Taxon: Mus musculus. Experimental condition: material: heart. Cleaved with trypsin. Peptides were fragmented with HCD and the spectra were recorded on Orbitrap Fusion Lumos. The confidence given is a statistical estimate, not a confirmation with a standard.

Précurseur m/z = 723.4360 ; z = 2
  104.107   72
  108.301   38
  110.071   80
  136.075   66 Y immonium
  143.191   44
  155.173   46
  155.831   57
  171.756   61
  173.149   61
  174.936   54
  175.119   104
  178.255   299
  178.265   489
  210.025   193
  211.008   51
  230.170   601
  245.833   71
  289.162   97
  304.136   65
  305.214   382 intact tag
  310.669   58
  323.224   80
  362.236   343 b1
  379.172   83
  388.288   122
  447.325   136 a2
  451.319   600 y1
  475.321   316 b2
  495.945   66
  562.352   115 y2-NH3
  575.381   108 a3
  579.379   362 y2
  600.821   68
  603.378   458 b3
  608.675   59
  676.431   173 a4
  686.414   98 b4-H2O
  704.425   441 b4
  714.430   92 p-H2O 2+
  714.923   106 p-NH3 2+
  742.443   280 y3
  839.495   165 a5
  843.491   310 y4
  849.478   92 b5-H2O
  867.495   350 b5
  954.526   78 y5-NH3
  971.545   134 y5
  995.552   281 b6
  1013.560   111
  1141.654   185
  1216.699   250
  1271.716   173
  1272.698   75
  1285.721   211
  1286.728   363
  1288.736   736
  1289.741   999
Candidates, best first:
#1 (tmtpro)-GLQTYQK(tmtpro)	secure
Modified residues: a TMTpro tag on the N-terminus and a TMTpro tag on K7
Chemical formula: C53[13C]14H110N12[15N]4O18
Calculated mass: 1444.8535 Da
Mass error: +2.7 ppm
Explained intensity: 47%
Bond coverage: 6 of 6
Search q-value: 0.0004
Order taken from the database: none